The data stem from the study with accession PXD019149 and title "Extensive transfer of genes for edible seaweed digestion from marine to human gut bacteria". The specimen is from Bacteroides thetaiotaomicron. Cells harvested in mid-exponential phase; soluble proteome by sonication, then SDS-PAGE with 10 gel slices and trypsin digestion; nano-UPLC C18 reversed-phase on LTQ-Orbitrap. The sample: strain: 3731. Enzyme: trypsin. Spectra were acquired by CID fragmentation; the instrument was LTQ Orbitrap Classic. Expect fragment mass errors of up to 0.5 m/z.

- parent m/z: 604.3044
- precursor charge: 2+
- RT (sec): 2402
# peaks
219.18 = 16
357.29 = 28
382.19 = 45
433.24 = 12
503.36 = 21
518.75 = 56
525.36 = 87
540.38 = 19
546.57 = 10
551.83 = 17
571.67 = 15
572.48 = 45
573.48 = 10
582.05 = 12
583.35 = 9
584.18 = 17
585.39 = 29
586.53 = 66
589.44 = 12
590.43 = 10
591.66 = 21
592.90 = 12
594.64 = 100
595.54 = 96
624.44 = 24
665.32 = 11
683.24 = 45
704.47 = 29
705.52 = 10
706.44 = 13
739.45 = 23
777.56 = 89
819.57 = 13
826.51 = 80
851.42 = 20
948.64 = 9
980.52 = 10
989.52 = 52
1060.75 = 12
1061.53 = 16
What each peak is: y5 at 525.36; y8 at 826.51; y9 at 989.52; b3 at 382.19; b6 at 683.24; y3 at 357.29; y6 at 624.44; y7 at 739.45; b8 at 851.42; b5 at 584.18; b2 at 219.18; b10 at 1061.53; b6-H2O at 665.32
Best hit: M[+15.9949]AYSDVPAPLK (prob. 99%)
Theoretical neutral mass: 1206.5955 Da
Precursor mass error: -1.0 ppm
Matched intensity: 38%
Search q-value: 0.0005
Organism: Bacteroides thetaiotaomicron
Observed mass: 1206.594 Da